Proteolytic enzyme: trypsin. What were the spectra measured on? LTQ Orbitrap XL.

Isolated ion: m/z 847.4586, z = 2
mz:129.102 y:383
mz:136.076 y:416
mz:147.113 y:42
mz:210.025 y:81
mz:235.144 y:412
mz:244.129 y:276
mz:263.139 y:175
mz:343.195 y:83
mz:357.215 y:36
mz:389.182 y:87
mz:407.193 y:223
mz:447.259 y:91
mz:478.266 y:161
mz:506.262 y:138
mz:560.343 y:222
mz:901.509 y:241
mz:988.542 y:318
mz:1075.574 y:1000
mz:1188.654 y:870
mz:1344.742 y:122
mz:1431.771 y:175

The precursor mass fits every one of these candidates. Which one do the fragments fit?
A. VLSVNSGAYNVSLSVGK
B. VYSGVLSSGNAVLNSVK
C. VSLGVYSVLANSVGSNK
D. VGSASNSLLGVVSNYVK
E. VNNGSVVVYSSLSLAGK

VYSGVLSSGNAVLNSVK (B). Matched fragment ions of the b and y series: 1 for A, 12 for B, 4 for C, 2 for D and 1 for E.

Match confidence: 99%
Peaks accounted for: 129.102 y1-H2O, 136.076 Imm-Y, 147.113 y1, 235.144 a2, 244.129 internal SGV, 263.139 b2, 357.215 internal SGVL, 389.182 b4-H2O, 407.193 b4, 447.259 y4, 478.266 a5, 506.262 b5, 560.343 y5, 901.509 y9, 988.542 y10, 1075.574 y11, 1188.654 y12, 1344.742 y14, 1431.771 y15